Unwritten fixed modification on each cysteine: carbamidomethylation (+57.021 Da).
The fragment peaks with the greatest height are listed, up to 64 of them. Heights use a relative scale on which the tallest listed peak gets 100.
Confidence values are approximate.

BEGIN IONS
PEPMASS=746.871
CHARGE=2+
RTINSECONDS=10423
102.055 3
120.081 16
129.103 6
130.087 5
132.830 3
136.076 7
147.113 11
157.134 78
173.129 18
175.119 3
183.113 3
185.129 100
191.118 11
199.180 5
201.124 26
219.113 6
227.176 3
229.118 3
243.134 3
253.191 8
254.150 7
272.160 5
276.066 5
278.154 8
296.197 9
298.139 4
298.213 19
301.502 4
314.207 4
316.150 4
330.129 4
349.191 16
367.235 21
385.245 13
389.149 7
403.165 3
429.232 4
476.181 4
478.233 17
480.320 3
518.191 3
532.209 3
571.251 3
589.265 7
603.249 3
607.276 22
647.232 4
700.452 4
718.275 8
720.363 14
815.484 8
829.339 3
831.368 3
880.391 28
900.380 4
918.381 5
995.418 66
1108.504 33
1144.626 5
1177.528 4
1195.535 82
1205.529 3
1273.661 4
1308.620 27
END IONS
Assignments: y1 at 147.113 | y2 at 278.154 | y3 at 349.191 | y4 at 478.233 | y5 at 607.276 | y6 at 720.363 | y7 at 880.391 | y8 at 995.418 | y9 at 1108.504 | y10 at 1195.535 | y11 at 1308.620 | b2 at 185.129 | b3 at 298.213 | b4 at 385.245 | y1-H2O at 129.103 | y1-NH3 at 130.087 | y5-H2O at 589.265 | y10-H2O at 1177.528 | b4-H2O at 367.235 | b5-H2O at 480.320 | a2 at 157.134 | int. LS-CO at 173.129 | int. LS-H2O at 183.113 | int. LL-CO at 199.180 | int. LS at 201.124 | int. LL at 227.176 | int. LD at 229.118 | int. IE at 243.134 | int. DC at 276.066 | int. LLS-H2O at 296.197 | int. SLD-H2O at 298.139 | int. LLS at 314.207 | int. SLD at 316.150 | int. EEA at 330.129 | int. LDC at 389.149 | int. CIE at 403.165 | int. LSLD at 429.232 | int. SLDC at 476.181 | int. DCIE at 518.191 | int. CIEE at 532.209 | E immonium at 102.055
Candidate: ALLSLDCIEEAMK
How sure: almost certain, 99%
Calculated mass: 1491.7313 Da
Share of listed intensity explained: 85%
From protein: Leucine rich pentatricopeptide repeat containing (LRPPRC, A0A8V0ZKH6)
Residues: 1100-1112
Protein's organism: Gallus gallus
Measured neutral mass: 1491.727 Da
Residues the ladder does not order: A1-L2

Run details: Sample conditions: organism: Gallus gallus; fraction: high-pH fraction 7. Digestion was done with trypsin. The peptide ions were fragmented by HCD; the mass spectrometer was Q Exactive.